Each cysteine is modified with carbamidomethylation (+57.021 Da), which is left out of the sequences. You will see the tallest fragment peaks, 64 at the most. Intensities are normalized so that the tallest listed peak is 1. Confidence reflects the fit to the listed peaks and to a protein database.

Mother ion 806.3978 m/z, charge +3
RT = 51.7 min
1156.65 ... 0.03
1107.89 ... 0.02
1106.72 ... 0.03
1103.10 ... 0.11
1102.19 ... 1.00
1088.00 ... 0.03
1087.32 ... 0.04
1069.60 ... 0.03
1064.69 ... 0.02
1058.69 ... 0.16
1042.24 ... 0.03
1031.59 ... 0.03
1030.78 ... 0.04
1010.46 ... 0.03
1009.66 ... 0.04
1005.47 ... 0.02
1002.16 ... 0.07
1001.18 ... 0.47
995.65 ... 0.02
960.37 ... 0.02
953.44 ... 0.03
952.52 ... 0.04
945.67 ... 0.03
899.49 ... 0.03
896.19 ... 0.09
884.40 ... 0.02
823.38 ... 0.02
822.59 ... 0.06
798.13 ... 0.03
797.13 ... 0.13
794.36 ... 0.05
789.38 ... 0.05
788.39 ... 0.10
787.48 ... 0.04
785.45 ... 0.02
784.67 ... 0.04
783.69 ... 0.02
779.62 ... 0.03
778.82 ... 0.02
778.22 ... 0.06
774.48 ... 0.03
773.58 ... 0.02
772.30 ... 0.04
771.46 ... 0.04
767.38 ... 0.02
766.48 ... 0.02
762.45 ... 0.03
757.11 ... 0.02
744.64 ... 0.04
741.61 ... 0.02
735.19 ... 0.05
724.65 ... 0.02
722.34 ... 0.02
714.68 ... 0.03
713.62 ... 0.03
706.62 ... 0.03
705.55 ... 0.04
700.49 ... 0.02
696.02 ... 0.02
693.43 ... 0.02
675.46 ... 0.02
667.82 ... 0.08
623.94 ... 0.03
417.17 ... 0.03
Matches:
1. DVSDPIFSLEGTQSPLHWNFK - almost certain
Modified residues: none; Mass error: +0.7 ppm; Order not fixed by the main ion series: D1-V2, P5-I6, S8-T12, Q13-K21
Assignments: 1102.19 y19^2; 1001.18 y17^2; 1058.69 y18^2; 896.19 y15^2; 667.82 y17^3; 417.17 b4; 1156.65 y9; 774.48 b7

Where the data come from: Conditions of this sample: run type: standard; material: synthetic tryptic peptide pool. Spectra from Orbitrap Fusion ETD, fragmentation method CID. Fragment tolerance: 0.5 m/z. The sample consists of synthetic peptides.